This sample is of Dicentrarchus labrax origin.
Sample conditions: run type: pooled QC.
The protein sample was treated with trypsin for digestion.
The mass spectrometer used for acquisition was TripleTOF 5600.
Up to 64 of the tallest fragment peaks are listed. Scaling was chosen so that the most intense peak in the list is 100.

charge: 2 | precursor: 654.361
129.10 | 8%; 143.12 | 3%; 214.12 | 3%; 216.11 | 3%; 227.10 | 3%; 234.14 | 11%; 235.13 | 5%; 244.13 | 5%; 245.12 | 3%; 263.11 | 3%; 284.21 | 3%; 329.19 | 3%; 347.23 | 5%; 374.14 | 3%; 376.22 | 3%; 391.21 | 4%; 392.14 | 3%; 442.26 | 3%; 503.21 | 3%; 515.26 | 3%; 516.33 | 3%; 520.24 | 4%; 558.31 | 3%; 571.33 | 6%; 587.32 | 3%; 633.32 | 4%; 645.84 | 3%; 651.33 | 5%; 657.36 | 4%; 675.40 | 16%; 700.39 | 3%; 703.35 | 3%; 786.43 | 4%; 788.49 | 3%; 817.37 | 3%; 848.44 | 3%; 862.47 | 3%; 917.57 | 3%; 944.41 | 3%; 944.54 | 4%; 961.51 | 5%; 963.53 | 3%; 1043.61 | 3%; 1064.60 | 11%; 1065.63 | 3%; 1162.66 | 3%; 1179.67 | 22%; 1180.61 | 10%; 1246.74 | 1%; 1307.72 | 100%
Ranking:
1) KDFEISQLLSK (confidence 99%)
Chemical formula: C59H98N14O19; Calculated monoisotopic mass: 1306.7133 Da; Backbone bonds with an ion: 5 of 10; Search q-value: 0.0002; Observed mass: 1306.707 Da; Order not fixed by the main ion series: K1-D2, F3-E4, S6-L8, S10-K11
What each peak is:
129.10 | 8% <y1-H2O>; 143.12 | 3% <?>; 214.12 | 3% <?>; 216.11 | 3% <?>; 227.10 | 3% <b2-NH3>; 234.14 | 11% <y2>; 235.13 | 5% <?>; 244.13 | 5% <b2>; 245.12 | 3% <?>; 263.11 | 3% <?>; 284.21 | 3% <?>; 329.19 | 3% <?>; 347.23 | 5% <y3>; 374.14 | 3% <?>; 376.22 | 3% <?>; 391.21 | 4% <?>; 392.14 | 3% <internal DFE>; 442.26 | 3% <?>; 503.21 | 3% <b4-NH3>; 515.26 | 3% <?>; 516.33 | 3% <?>; 520.24 | 4% <b4>; 558.31 | 3% <?>; 571.33 | 6% <?>; 587.32 | 3% <?>; 633.32 | 4% <b5>; 645.84 | 3% <?>; 651.33 | 5% <?>; 657.36 | 4% <?>; 675.40 | 16% <y6>; 700.39 | 3% <?>; 703.35 | 3% <?>; 786.43 | 4% <?>; 788.49 | 3% <y7>; 817.37 | 3% <?>; 848.44 | 3% <?>; 862.47 | 3% <?>; 917.57 | 3% <?>; 944.41 | 3% <?>; 944.54 | 4% <?>; 961.51 | 5% <b8>; 963.53 | 3% <?>; 1043.61 | 3% <?>; 1064.60 | 11% <y9>; 1065.63 | 3% <?>; 1162.66 | 3% <?>; 1179.67 | 22% <?>; 1180.61 | 10% <?>; 1246.74 | 1% <?>; 1307.72 | 100% <p>